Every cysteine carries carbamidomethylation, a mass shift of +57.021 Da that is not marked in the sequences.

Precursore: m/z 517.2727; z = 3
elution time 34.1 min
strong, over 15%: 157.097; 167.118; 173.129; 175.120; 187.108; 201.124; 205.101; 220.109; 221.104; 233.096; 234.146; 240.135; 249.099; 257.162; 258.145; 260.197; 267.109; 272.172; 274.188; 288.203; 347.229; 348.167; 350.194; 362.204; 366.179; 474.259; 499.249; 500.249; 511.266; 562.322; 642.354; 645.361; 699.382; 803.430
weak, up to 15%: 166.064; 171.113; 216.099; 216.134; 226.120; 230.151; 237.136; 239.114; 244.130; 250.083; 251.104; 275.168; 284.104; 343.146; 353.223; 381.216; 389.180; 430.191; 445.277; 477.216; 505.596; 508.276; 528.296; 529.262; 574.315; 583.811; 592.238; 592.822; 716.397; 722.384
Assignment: EHVEDKIHSLSQK, probability 0.99
Elemental formula: C66H108N20O23 | Mass error: +4.3 ppm | Intensity explained: 36% | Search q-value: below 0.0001 | From protein: Tropomyosin-2 (100101174, A0A8R2M523) | Protein's organism: Bombyx mori | Neutral mass: 1548.796 Da
Annotated peaks:
* 239.114 = a2
* 249.099 = b2-H2O
* 257.162 = y2-H2O
* 258.145 = y2-NH3
* 267.109 = b2
* 348.167 = b3-H2O
* 350.194 = y6++
* 362.204 = y3
* 366.179 = b3
* 474.259 = y12+++
* 477.216 = b4-H2O
* 511.266 = precursor-H2O+++
* 528.296 = y9++
* 529.262 = b9-H2O++
* 562.322 = y5
* 583.811 = y10-H2O++
* 592.238 = b5-H2O
* 592.822 = y10++
* 642.354 = y11++
* 699.382 = y6
Apparently also in the isolation window: TMSAAEAVQK [z=2] - b2 233.096, y4 445.277, y6 645.361, y7 716.397, y8 803.430

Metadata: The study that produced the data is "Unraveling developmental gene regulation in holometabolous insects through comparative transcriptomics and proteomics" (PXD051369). Source species: Bombyx mori. The peptides result from digestion with trypsin. Spectra were recorded on Orbitrap Exploris 480 using HCD fragmentation.